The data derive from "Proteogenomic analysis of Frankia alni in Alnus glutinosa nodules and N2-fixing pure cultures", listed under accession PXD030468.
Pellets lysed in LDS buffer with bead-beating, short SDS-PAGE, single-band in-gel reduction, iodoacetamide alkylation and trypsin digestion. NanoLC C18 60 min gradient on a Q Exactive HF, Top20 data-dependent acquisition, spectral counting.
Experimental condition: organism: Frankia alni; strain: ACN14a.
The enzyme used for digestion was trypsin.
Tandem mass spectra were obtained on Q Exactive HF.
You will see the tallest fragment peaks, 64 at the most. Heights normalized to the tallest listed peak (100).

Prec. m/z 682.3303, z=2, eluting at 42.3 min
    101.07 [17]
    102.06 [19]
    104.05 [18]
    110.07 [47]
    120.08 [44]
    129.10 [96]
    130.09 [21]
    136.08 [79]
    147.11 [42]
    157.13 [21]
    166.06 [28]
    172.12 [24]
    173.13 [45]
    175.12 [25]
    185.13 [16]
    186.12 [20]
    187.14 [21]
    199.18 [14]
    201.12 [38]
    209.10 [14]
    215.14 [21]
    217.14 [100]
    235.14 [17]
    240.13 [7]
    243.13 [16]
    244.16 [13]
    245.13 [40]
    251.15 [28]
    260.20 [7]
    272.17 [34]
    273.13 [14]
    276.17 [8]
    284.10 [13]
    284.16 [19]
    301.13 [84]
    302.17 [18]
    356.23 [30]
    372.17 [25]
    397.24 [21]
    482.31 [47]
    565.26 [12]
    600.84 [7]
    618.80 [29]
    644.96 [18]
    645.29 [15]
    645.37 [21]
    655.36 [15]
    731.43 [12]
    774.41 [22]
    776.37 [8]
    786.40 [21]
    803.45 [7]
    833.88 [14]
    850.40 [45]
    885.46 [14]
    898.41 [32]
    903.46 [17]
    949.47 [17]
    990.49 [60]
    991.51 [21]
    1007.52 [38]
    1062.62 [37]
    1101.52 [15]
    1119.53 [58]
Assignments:
102.06	Imm-E
104.05	Imm-M
136.08	Imm-Y
175.12	y1
217.14	a2
245.13	b2
272.17	y2
482.31	y4
645.37	y5
774.41	y6
903.46	y7
990.49	y8
1101.52	y9-H2O
1119.53	y9
Proposed sequence: MLESEEYPIPR (uncertain); else MLESEEYPLPR (uncertain)
Measured neutral mass: 1362.646 Da